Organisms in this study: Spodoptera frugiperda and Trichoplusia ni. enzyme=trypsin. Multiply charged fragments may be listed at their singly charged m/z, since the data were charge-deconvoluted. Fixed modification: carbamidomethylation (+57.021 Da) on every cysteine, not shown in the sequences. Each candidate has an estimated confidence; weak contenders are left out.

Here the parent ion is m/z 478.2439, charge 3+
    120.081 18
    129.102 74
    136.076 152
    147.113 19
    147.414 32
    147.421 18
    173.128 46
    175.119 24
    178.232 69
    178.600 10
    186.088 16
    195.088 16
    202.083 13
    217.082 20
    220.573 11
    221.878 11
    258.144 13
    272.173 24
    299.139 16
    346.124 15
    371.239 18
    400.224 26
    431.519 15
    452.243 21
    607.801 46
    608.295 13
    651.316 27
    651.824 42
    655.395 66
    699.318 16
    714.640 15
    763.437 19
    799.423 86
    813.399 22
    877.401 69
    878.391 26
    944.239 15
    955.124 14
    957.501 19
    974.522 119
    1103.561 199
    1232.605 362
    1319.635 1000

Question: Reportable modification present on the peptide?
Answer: None to report.

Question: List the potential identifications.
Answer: ISEEASPYRPQR
Match probability: 0.99
Other possibilities: none in contention

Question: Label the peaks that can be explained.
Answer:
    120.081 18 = unassigned
    129.102 74 = unassigned
    136.076 152 = immonium Y
    147.113 19 = unassigned
    147.414 32 = unassigned
    147.421 18 = unassigned
    173.128 46 = a2
    175.119 24 = y1
    178.232 69 = unassigned
    178.600 10 = unassigned
    186.088 16 = unassigned
    195.088 16 = unassigned
    202.083 13 = unassigned
    217.082 20 = internal SE
    220.573 11 = unassigned
    221.878 11 = unassigned
    258.144 13 = unassigned
    272.173 24 = unassigned
    299.139 16 = unassigned
    346.124 15 = internal SEE
    371.239 18 = unassigned
    400.224 26 = unassigned
    431.519 15 = unassigned
    452.243 21 = y7²⁺
    607.801 46 = y10-H2O²⁺
    608.295 13 = y10-NH3²⁺
    651.316 27 = y11-H2O²⁺
    651.824 42 = unassigned
    655.395 66 = unassigned
    699.318 16 = unassigned
    714.640 15 = unassigned
    763.437 19 = unassigned
    799.423 86 = y6-NH3
    813.399 22 = unassigned
    877.401 69 = b8
    878.391 26 = unassigned
    944.239 15 = unassigned
    955.124 14 = unassigned
    957.501 19 = y8-NH3
    974.522 119 = y8
    1103.561 199 = y9
    1232.605 362 = y10
    1319.635 1000 = y11

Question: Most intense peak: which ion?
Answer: m/z 1319.635: y11, the last 11 residues (SEEASPYRPQR), charge 1+.

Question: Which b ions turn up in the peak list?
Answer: b8.